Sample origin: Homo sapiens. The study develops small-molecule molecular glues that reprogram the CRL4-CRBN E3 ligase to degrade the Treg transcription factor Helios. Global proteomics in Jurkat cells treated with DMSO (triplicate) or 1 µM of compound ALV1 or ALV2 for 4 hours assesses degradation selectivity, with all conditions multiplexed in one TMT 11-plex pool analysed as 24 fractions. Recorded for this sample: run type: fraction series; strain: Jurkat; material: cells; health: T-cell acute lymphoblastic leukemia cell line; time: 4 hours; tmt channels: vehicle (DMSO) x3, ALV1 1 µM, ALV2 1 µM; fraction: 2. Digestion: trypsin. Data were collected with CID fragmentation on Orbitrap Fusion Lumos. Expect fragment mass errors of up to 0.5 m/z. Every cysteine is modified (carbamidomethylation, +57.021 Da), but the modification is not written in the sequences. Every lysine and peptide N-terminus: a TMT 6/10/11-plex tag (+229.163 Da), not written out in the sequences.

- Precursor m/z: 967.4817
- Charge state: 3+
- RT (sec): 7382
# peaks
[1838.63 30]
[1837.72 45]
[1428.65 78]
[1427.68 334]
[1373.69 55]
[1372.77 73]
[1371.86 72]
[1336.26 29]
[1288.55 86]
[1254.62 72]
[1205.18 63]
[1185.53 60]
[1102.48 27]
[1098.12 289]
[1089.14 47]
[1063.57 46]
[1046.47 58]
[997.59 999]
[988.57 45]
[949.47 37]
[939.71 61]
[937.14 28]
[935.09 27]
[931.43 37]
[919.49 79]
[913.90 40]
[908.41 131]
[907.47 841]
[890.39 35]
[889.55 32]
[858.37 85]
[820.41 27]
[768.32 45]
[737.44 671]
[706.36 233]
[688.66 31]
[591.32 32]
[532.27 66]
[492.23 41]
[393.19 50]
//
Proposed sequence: YVVDNSRPPTDLEYDPLSNYSAR (prob. 0.99)
Calculated monoisotopic mass: 2899.4191 Da; Precursor error: +1.4 ppm; Intensity explained: 82%; Backbone bonds with an ion: 9 of 22; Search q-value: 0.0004
Interpreted peaks:
ion	m/z
b1	393.19
b2	492.23
b7(2+)	532.27
b3	591.32
b4	706.36
b11(2+)	737.44
b5	820.41
b13(2+)	858.37
y8 or b6	907.47
y16(2+)	919.49
y17(2+) or b15(2+)	997.59
b7	1063.57
y19-18(2+)	1089.14
y19(2+)	1098.12
b17(2+)	1102.48
y10	1185.53
y21(2+)	1205.18
y22(2+)	1254.62
y12	1427.68
y12 13C	1428.65
y16	1837.72
y16 13C	1838.63